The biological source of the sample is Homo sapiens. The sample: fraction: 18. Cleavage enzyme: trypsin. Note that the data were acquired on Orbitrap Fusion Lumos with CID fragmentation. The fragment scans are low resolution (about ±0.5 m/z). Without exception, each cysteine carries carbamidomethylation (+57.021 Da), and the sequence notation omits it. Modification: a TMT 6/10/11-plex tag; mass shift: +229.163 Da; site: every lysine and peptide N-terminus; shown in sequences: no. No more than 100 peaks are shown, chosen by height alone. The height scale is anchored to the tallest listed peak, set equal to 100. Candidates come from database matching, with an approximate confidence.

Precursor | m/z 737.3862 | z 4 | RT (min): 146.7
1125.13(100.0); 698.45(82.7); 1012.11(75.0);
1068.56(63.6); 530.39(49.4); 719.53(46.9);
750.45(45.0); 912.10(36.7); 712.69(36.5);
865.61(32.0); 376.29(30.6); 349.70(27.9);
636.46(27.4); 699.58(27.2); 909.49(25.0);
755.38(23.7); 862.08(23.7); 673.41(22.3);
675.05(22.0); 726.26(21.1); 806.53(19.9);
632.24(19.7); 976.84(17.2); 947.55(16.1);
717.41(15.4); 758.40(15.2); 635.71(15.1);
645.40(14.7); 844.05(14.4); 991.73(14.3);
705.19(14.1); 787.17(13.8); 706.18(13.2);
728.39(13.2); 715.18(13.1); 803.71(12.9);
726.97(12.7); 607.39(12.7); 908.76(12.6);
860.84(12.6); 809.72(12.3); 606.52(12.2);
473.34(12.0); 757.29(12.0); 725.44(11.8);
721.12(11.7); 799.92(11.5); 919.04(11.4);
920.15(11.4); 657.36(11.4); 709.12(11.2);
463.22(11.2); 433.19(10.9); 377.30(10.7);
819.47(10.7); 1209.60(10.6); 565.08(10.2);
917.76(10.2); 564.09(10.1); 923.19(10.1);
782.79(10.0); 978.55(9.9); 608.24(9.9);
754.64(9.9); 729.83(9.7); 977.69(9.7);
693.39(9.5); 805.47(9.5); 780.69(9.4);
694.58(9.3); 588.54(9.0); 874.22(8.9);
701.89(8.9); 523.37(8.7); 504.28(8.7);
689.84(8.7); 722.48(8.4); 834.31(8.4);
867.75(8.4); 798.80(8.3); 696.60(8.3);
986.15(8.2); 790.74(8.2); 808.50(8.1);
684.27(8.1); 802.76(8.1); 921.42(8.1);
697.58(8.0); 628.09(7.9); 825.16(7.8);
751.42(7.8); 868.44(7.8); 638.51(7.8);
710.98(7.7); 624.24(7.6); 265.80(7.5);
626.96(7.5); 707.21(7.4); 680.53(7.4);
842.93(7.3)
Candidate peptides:
1. ADGFGDNPFYHCLVAEILPAPGK | 0.99
Mods: only the fixed ones
Formula: C130[13C]8H206N30[15N]2O37S
Matched intensity: 34%
Bond coverage: 10 of 22
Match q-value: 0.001
Protein: Thialysine N-epsilon-acetyltransferase (SAT2, Q96F10)
Taxon: Homo sapiens
Precursor neutral mass: 2945.516 Da
Stretches of unproven order: A1-G3, F4-D6, N7-V14, P19-A20
Peak identities: 265.80 is y3^2 | 376.29 is y1 | 377.30 is y1+i | 433.19 is y2 | 473.34 is b3 | 530.39 is y3 | 680.53 is y5-18 | 698.45 is y5 | 699.58 is y5+i | 719.53 is y17^3 | 912.10 is b14^2 | 947.55 is b15^2 | 1012.11 is b16^2 | 1068.56 is b17^2 | 1125.13 is b18^2